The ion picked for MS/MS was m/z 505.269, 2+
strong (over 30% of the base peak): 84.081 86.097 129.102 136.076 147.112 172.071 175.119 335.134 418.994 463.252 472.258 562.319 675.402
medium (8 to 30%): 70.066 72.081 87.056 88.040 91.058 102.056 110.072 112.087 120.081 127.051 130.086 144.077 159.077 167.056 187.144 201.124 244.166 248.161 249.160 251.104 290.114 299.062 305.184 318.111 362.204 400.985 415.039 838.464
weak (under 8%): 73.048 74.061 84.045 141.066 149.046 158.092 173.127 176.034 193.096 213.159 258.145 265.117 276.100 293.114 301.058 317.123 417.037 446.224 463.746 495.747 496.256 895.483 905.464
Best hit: NGYLVTNTK (99%)
Elemental formula: C44H72N12O15
Calculated monoisotopic mass: 1008.5240 Da
Intensity explained: 61%
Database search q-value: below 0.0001
Protein: Uncharacterized protein (100123820, A0A7M7G8W7)
Position in protein: 347-355
Neutral mass: 1008.523 Da
Peak identities: 136.08 is Imm-Y, 86.10 is Imm-L/I, 129.10 is y1-H2O, 675.40 is y6, 335.13 is b3, 562.32 is y5, 84.08 is Imm-K-NH3, 463.25 is y4, 172.07 is b2, 147.11 is y1, 72.08 is Imm-V, 87.06 is a1, 130.09 is y1-NH3, 362.20 is y3, 144.08 is a2, 248.16 is y2, 201.12 is int(VT), 318.11 is b3-NH3, 838.46 is y7, 173.13 is int(VT-CO), 213.16 is int(LV), 74.06 is Imm-T, 446.22 is y4-NH3, 895.48 is y8, 317.12 is b3-H2O

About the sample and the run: Species sampled: Nasonia vitripennis. The proteins had been digested by trypsin. Measured on Q Exactive HF.